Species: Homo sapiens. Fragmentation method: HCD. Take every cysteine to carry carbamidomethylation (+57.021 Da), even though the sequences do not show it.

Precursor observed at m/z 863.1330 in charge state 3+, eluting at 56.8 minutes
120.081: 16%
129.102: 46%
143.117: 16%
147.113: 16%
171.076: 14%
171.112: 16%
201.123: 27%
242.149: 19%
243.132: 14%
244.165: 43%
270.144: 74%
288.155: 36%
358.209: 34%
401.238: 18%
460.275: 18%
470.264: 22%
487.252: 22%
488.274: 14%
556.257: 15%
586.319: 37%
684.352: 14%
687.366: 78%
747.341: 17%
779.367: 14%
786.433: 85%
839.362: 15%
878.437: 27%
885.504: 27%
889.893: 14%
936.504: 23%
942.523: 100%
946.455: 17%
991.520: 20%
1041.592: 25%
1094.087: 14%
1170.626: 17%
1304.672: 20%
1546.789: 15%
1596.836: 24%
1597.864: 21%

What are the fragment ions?
y1 +K 147.113
y2 +P 244.165
y3 +N 358.209
y4 +E 487.252
y5 +V 586.319
y6 +T 687.366
y7 +V 786.433
y8 +V 885.504
y9 +G 942.523
y10 +V 1041.592
y11 +E 1170.626
y15 1596.836
y17++ +FK 936.504
y20++ +SID 1094.087
b3 +STV 288.155
b4 +L 401.238
b5 +S 488.274
b12 1304.672
b14 +IE 1546.789
y1-H2O 129.102
b2-H2O 171.076
b3-H2O 270.144
b5-H2O 470.264
a5 460.275
int(TV) 201.123
int(EI) 243.132
int(PSEIE) 556.257
F immonium 120.081

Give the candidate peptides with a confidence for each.
STVLSIDFKPSEIEVGVVTVENPK - 0.99

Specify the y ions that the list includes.
y1, y2, y3, y4, y5, y6, y7, y8, y9, y10, y11, y15, y17 and y20.